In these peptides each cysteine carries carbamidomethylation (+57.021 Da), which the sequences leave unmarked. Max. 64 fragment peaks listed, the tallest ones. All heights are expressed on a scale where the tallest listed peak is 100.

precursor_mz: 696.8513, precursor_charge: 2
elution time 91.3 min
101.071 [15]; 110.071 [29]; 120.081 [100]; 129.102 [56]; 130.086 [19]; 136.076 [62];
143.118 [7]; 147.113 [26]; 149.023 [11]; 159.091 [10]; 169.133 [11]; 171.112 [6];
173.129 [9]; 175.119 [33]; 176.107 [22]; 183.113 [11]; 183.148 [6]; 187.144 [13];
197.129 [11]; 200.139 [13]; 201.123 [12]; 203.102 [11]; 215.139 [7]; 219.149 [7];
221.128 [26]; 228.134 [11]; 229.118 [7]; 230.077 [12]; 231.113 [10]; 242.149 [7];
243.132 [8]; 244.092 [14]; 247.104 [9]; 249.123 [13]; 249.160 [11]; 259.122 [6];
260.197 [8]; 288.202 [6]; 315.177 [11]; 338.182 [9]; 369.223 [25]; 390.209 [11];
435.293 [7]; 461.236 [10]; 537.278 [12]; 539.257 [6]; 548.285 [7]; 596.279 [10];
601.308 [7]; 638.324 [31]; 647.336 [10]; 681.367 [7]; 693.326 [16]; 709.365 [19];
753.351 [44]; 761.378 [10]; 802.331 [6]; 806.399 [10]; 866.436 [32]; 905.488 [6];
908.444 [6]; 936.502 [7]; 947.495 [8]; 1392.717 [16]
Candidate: GGDQVLQFCQIK 0.90
Chemical formula: C60H97N17O19S; Calculated mass: 1391.6867 Da; Explained intensity: 25%; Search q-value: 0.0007; Protein's organism: Schistosoma mansoni; Neutral mass: 1391.688 Da; Residues whose order the peaks leave open: G1-D3, Q4-V5, L6-F8, C9-Q10
Labelled peaks:
101.071 [15] <Q immonium>; 110.071 [29] <?>; 120.081 [100] <F immonium>; 129.102 [56] <y1-H2O>; 130.086 [19] <y1-NH3>; 136.076 [62] <?>;
143.118 [7] <?>; 147.113 [26] <y1>; 149.023 [11] <?>; 159.091 [10] <?>; 169.133 [11] <?>; 171.112 [6] <?>;
173.129 [9] <?>; 175.119 [33] <?>; 176.107 [22] <?>; 183.113 [11] <?>; 183.148 [6] <?>; 187.144 [13] <?>;
197.129 [11] <?>; 200.139 [13] <?>; 201.123 [12] <?>; 203.102 [11] <?>; 215.139 [7] <?>; 219.149 [7] <?>;
221.128 [26] <?>; 228.134 [11] <?>; 229.118 [7] <?>; 230.077 [12] <b3>; 231.113 [10] <?>; 242.149 [7] <?>;
243.132 [8] <?>; 244.092 [14] <?>; 247.104 [9] <?>; 249.123 [13] <?>; 249.160 [11] <?>; 259.122 [6] <?>;
260.197 [8] <y2>; 288.202 [6] <?>; 315.177 [11] <?>; 338.182 [9] <?>; 369.223 [25] <?>; 390.209 [11] <?>;
435.293 [7] <?>; 461.236 [10] <?>; 537.278 [12] <?>; 539.257 [6] <?>; 548.285 [7] <y4>; 596.279 [10] <?>;
601.308 [7] <?>; 638.324 [31] <?>; 647.336 [10] <?>; 681.367 [7] <?>; 693.326 [16] <?>; 709.365 [19] <?>;
753.351 [44] <?>; 761.378 [10] <?>; 802.331 [6] <?>; 806.399 [10] <?>; 866.436 [32] <?>; 905.488 [6] <?>;
908.444 [6] <?>; 936.502 [7] <y7>; 947.495 [8] <?>; 1392.717 [16] <?>

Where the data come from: The sample was obtained from Schistosoma mansoni. Recorded for this sample: material: male posterior third (back end); time: adult, 45 days after mouse infection; sex: male. Proteins were subjected to digestion with trypsin.